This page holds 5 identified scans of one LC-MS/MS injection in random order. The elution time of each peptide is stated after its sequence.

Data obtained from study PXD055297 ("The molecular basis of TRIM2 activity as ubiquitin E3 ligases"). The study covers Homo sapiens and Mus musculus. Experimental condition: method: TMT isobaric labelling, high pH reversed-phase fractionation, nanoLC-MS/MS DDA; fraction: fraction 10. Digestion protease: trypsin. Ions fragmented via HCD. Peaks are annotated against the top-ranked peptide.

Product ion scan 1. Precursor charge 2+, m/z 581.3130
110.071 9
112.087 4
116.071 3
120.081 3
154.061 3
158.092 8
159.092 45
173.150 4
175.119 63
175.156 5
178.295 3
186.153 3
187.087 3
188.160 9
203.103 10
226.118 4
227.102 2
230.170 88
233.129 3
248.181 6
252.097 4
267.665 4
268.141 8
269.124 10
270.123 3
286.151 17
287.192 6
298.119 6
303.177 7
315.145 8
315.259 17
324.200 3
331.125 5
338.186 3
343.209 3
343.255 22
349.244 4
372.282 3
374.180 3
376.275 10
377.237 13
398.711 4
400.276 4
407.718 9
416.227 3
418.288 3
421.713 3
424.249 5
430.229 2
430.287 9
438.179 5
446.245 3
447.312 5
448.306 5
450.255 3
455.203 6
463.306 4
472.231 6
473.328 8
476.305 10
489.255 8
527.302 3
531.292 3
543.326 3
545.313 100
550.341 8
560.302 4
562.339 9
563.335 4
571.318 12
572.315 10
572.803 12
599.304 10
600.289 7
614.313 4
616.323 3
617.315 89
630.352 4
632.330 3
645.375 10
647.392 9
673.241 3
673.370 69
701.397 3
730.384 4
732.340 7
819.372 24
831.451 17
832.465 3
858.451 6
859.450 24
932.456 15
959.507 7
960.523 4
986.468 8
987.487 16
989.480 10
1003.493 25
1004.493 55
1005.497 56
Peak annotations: 175.119 y1, 303.177 y2, 489.255 y3, 617.315 y4, 732.340 y5, 819.372 y6, 343.255 b1, 430.287 b2, 545.313 b3, 673.370 b4, 859.450 b5, 158.092 y1-NH3, 286.151 y2-NH3, 472.231 y3-NH3, 599.304 y4-H2O, 600.289 y4-NH3, 527.302 b3-H2O, 315.259 a1, 645.375 a4, 831.451 a5, 572.803 parent-NH3++, 315.145 internal-QW, 331.125 internal-SDQ, 112.087 Imm-R-NH3, 159.092 Imm-W, 230.170 tag ion
Suggested sequence: (tmt)-LSDQWQR
Probability: 0.99
Next best: -
Retention time: 38.9 min

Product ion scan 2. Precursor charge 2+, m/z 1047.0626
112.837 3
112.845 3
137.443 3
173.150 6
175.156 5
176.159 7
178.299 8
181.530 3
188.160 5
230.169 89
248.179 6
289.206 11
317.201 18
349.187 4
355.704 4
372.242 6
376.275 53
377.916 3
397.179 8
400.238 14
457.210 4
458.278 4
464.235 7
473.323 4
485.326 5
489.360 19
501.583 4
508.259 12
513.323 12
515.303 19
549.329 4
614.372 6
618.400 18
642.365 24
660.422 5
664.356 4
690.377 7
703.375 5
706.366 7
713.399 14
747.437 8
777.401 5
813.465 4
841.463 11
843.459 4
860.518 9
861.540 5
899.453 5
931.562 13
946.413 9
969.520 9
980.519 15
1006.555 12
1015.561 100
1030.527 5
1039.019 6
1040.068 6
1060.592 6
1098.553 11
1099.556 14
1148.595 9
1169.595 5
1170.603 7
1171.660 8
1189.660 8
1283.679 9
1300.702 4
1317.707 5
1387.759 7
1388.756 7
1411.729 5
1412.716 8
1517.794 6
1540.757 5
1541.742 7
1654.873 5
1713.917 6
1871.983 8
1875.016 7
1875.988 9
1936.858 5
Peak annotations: 376.275 y1, 489.360 y2, 618.400 y3, 747.437 y4, 860.518 y5, 931.562 y6, 1060.592 y7, 1387.759 y10, 317.201 b1, 464.235 b2, 706.366 b4, 777.401 b5, 400.238 b2-CH4SO, 513.323 b3-CH4SO, 642.365 b4-CH4SO, 713.399 b5-CH4SO, 841.463 b6-CH4SO, 969.520 b7-CH4SO, 1098.553 b8-CH4SO, 1169.595 b9-CH4SO, 1411.729 b11-CH4SO, 1540.757 b12-CH4SO, 289.206 a1, 549.329 a3, 230.169 tag ion, 1099.556 b8-CH4SO isotope, 1170.603 b9-CH4SO isotope, 1388.756 y10 isotope
Suggested sequence: (tmt)-SM(ox)LEAQQEALEELK(tmt)
Probability: 0.99
Next best: -
Retention time: 67.4 min

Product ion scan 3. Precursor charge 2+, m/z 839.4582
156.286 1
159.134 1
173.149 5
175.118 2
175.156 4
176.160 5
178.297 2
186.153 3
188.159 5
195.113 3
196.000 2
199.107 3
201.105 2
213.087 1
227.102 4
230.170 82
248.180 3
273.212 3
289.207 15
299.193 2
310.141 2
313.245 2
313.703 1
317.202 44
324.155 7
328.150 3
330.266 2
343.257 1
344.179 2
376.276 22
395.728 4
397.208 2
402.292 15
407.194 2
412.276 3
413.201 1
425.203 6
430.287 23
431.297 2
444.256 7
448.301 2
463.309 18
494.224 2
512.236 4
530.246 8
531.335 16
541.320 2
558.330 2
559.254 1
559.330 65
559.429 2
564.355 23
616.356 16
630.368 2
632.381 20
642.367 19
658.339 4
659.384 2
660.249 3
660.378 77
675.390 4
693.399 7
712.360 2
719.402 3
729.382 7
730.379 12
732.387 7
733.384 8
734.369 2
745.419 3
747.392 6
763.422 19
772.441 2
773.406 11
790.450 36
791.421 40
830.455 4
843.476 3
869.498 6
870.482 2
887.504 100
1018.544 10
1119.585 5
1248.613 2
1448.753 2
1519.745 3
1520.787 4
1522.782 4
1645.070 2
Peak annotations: 376.276 y1, 463.309 y2, 564.355 y3, 693.399 y4, 790.450 y5, 395.728 y5++, 887.504 y6, 444.256 y6++, 1018.544 y7, 1119.585 y8, 317.202 b1, 430.287 b2, 559.330 b3, 660.378 b4, 791.421 b5, 675.390 y4-H2O, 772.441 y5-H2O, 869.498 y6-H2O, 870.482 y6-NH3, 412.276 b2-H2O, 541.320 b3-H2O, 642.367 b4-H2O, 773.406 b5-H2O, 289.207 a1, 402.292 a2, 531.335 a3, 632.381 a4, 763.422 a5, 830.455 parent-H2O++, 195.113 internal-PP, 199.107 internal-PE-CO, 227.102 internal-PE, 310.141 internal-PET-H2O, 324.155 internal-PPE, 328.150 internal-PET, 344.179 internal-LET, 425.203 internal-PPET, 512.236 internal-PPETS, 230.170 tag ion
Suggested sequence: (tmt)-SLETMPPETSK(tmt)
Probability: 0.99
Next best: -
Retention time: 46.6 min

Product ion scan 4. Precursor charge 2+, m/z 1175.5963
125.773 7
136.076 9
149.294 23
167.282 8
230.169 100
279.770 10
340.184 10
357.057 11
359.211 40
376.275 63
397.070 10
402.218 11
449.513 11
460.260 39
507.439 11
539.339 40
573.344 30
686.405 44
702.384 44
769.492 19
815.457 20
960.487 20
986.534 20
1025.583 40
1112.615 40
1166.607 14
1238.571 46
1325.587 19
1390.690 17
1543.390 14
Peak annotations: 376.275 y1, 539.339 y2, 686.405 y3, 815.457 y4, 1025.583 y6, 1112.615 y7, 1390.690 y9, 359.211 b1, 460.260 b2, 573.344 b3, 702.384 b4, 960.487 b7, 1238.571 b9, 1325.587 b10, 340.184 internal-PLE, 136.076 Imm-Y, 230.169 tag ion
Suggested sequence: (tmt)-ETLESGNYDSPLEFYK(tmt)
Probability: 0.99
Next best: -
Retention time: 79.9 min

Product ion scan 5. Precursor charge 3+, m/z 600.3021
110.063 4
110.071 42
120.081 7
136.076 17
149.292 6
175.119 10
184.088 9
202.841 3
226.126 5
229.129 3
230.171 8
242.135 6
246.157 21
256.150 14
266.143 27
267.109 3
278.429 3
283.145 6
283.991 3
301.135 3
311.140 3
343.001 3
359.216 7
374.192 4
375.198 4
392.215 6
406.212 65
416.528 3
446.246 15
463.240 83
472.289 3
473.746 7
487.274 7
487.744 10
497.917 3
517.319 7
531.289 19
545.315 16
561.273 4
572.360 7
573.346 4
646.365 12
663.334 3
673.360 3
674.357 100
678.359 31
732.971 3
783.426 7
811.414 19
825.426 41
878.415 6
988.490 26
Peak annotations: 175.119 y1, 246.157 y2, 375.198 y3, 531.289 y5, 678.359 y6, 825.426 y7, 988.490 y8, 359.216 b1, 446.246 b2, 545.315 b3, 674.357 b4, 811.414 b5, 406.212 b5++, 487.744 b6++, 561.273 b7++, 229.129 y2-NH3, 517.319 a3, 646.365 a4, 783.426 a5, 267.109 internal-EH, 283.145 internal-YF-CO, 311.140 internal-YF, 110.071 Imm-H, 120.081 Imm-F, 136.076 Imm-Y, 230.171 tag ion
Suggested sequence: (tmt)-ESVEHYFFGVEAR
Probability: 0.99
Next best: -
Retention time: 65.9 min